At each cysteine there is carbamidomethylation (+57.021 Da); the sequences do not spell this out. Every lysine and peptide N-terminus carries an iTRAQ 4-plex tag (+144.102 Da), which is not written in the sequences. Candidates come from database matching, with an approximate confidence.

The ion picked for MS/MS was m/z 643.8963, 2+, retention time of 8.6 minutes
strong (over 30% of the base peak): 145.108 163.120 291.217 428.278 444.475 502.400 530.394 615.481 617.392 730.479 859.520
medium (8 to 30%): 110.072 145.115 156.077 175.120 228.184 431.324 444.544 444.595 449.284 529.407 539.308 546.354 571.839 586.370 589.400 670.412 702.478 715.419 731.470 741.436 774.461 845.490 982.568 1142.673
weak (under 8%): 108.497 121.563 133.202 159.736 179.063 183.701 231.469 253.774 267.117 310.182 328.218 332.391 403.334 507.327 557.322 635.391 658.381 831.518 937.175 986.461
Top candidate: EKALEHK
How sure: very strong
Formula: C49[13C]9H99N14[15N]3O15
Theoretical neutral mass: 1285.7720 Da
Mass error: +4.7 ppm
Backbone bonds with an ion: 6 of 6
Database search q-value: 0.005
Protein: Eukaryotic translation initiation factor 3 subunit A (EIF3A, Q14152)
Position in protein: 741-747
Organism: Homo sapiens
Precursor neutral mass: 1285.778 Da
Ions assigned: 291.217 [y(1)], 428.278 [y(2)], 617.392 [b(3)], 145.108 [whole tag], 859.520 [b(5)], 730.479 [b(4)], 110.072 [imm. H], 546.354 [b(2)], 589.400 [a(3)], 741.436 [y(5)], 702.478 [a(4)], 539.308 [y(3)-H2O], 731.470 [b(4) isotope], 670.412 [y(4)], 586.370 [int. KALE], 507.327 [y(6)++], 831.518 [a(5)], 635.391 [precursor-NH3++], 557.322 [y(3)]

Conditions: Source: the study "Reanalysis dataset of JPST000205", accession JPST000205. Sample from Homo sapiens. The peptides come from proteins digested with trypsin. Measurements were performed with LTQ Orbitrap Velos as the instrument.